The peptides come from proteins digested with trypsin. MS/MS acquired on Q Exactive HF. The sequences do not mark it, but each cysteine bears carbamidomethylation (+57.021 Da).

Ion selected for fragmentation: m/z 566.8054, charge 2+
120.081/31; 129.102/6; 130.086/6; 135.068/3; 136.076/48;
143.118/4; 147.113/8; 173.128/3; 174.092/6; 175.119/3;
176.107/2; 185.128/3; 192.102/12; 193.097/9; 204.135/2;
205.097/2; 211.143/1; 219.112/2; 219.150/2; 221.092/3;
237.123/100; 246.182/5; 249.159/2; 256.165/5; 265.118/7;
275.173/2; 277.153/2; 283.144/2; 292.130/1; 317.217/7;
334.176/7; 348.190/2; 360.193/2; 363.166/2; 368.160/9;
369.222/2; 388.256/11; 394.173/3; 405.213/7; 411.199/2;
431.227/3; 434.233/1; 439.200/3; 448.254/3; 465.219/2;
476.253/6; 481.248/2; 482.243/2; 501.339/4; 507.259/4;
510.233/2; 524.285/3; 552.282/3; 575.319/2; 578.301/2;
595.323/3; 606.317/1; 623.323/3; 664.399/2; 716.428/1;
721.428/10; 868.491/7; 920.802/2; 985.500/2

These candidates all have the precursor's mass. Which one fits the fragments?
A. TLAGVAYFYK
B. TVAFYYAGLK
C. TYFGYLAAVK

Answer: C
Ion types: b and y; matched: 1 for A, 4 for B and 9 for C.

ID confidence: 0.99
Peaks accounted for:
m/z 237.123: a(2)
m/z 136.076: immonium Y
m/z 120.081: immonium F
m/z 388.256: y(4)
m/z 721.428: y(7)
m/z 193.097: int(GY-CO)
m/z 368.160: int(YFG)
m/z 147.113: y(1)
m/z 868.491: y(8)
m/z 405.213: int(GYLA)
m/z 317.217: y(3)
m/z 334.176: int(GYL)
m/z 265.118: b(2)
m/z 129.102: y(1)-H2O
m/z 130.086: y(1)-NH3
m/z 246.182: y(2)
m/z 256.165: int(LAA)
m/z 501.339: y(5)
m/z 185.128: int(LA)
m/z 394.173: b(3)-H2O
m/z 221.092: int(GY)
m/z 205.097: int(FG)
m/z 348.190: int(YLA)
m/z 277.153: int(YL)
m/z 249.159: int(YL-CO)
m/z 481.248: int(FGYL)
m/z 664.399: y(6)